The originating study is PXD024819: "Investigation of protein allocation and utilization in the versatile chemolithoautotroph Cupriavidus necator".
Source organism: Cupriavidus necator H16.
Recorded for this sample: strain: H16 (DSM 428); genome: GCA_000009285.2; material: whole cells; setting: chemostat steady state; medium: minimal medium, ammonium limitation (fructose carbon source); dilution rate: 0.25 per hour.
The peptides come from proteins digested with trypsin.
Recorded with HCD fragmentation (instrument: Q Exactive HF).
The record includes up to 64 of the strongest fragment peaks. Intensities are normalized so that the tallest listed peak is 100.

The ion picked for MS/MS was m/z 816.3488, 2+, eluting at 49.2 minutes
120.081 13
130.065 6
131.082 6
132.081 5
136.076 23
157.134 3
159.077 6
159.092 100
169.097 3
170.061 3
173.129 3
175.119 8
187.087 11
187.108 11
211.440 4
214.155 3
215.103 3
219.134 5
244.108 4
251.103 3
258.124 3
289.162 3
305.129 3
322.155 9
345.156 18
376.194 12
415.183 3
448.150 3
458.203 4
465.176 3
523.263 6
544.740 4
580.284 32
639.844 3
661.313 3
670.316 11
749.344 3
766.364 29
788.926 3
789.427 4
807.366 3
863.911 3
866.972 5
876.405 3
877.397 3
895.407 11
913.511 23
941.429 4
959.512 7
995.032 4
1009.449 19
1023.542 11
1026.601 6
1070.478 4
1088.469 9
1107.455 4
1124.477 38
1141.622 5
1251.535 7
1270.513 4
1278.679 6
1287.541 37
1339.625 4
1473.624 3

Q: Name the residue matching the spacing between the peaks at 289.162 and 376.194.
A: The separation is 87.032, consistent with serine (S) at residue mass 87.032.

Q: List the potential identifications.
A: SAWYDNEWGFSNR
Probability: 0.99

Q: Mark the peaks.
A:
m/z 159.092: W immonium
m/z 1124.477: y9
m/z 1287.541: y10
m/z 580.284: y5
m/z 766.364: y6
m/z 136.076: Y immonium
m/z 1009.449: y8
m/z 345.156: b3
m/z 120.081: F immonium
m/z 376.194: y3
m/z 895.407: y7
m/z 175.119: y1
m/z 159.077: b2
m/z 131.082: a2
m/z 523.263: y4
m/z 1270.513: y10-NH3
m/z 1107.455: y9-NH3
m/z 244.108: WG internal
m/z 289.162: y2
m/z 258.124: AW internal
m/z 749.344: y6-NH3
m/z 1473.624: y11
m/z 465.176: WYD internal
m/z 877.397: y7-H2O